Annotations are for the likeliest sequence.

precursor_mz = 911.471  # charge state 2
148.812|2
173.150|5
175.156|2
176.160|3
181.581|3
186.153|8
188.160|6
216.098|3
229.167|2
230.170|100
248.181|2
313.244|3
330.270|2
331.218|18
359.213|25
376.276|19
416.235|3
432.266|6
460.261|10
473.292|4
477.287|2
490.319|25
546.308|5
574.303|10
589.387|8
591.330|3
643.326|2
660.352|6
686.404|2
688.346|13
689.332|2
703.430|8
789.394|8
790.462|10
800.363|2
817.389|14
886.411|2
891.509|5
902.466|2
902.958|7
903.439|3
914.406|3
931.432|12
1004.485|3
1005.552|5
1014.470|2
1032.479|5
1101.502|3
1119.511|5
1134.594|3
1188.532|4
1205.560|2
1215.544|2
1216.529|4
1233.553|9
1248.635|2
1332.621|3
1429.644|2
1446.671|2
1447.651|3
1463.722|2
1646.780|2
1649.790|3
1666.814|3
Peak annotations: {"y1": 376.276, "y2": 490.319, "y3": 589.387, "y4": 703.430, "y5": 790.462, "y6": 891.509, "y7": 1005.552, "y8": 1134.594, "y9": 1248.635, "y11": 1463.722, "b1": 359.213, "b2": 460.261, "b3": 574.303, "b4": 688.346, "b5": 817.389, "b6": 931.432, "b7": 1032.479, "b8": 1119.511, "b9": 1233.553, "b10": 1332.621, "b11": 1446.671, "y2-NH3": 473.292, "y4-NH3": 686.404, "b5-NH3": 800.363, "b6-NH3": 914.406, "b7-H2O": 1014.470, "b8-H2O": 1101.502, "b9-H2O": 1215.544, "b9-NH3": 1216.529, "b11-NH3": 1429.644, "a1": 331.218, "a2": 432.266, "a3": 546.308, "a4": 660.352, "a5": 789.394, "a6": 903.439, "a7": 1004.485, "a9": 1205.560, "precursor-H2O²⁺": 902.466, "precursor-NH3²⁺": 902.958, "int(TN)": 216.098, "intact tag": 230.170}
Proposed peptides: {"(+229.16)-ETNNENTSNVNK(+229.16)": "secure"}
Theoretical neutral mass: 1820.9270 Da
Bonds covered: 11 of 11
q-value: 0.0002
From protein: Uncharacterized protein PF3D7_1120000 (PF11_0207, Q8IIG7)
Protein's organism: Plasmodium falciparum
Observed mass: 1820.927 Da
Residues the ladder does not order: none

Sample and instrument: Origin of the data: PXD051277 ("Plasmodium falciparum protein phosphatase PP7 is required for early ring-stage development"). Sampled organism(s): Plasmodium falciparum 3D7. Sample details: strain: 3D7 DiCre PP7-HA:loxP; material: schizonts (saponin-lysed parasite pellet); medium: RPMI 1640 with Albumax II in human erythrocytes; extract: SMOAC phosphopeptide enrichment, basic reversed-phase fractionation; tmt channels: vehicle (DMSO) vs rapamycin-induced PP7 disruption, 5 each; fraction: fraction 4. Digestion: trypsin. The mass spectrometer used was Orbitrap Eclipse, with HCD as the fragmentation method.